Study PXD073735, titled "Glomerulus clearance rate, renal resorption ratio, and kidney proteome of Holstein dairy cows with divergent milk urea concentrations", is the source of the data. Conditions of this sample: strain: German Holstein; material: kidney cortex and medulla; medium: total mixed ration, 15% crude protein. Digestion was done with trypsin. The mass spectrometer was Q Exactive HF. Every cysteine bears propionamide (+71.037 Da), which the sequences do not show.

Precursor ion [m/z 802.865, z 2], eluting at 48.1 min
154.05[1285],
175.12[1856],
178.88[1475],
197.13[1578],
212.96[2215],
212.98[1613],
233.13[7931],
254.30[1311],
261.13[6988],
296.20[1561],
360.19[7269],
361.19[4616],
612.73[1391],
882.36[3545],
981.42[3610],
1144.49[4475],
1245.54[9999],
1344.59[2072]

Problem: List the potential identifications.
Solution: M[+15.9949]LVTYVENYDGER (99%)

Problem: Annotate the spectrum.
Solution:
- 175.12: y1
- 197.13: b2-CH4SO
- 233.13: a2
- 261.13: b2
- 296.20: b3-CH4SO
- 360.19: b3
- 361.19: y3
- 882.36: y7
- 981.42: y8
- 1144.49: y9
- 1245.54: y10
- 1344.59: y11

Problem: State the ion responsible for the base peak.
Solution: m/z 1245.54 is labelled y10, which refers to the last 10 residues (TYVENYDGER), charge 1+.

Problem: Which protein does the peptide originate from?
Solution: Allergen Bos d 2 (Q28133), residues 113 to 125 (shared; other genes: 1).

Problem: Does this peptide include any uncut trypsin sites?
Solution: It has none.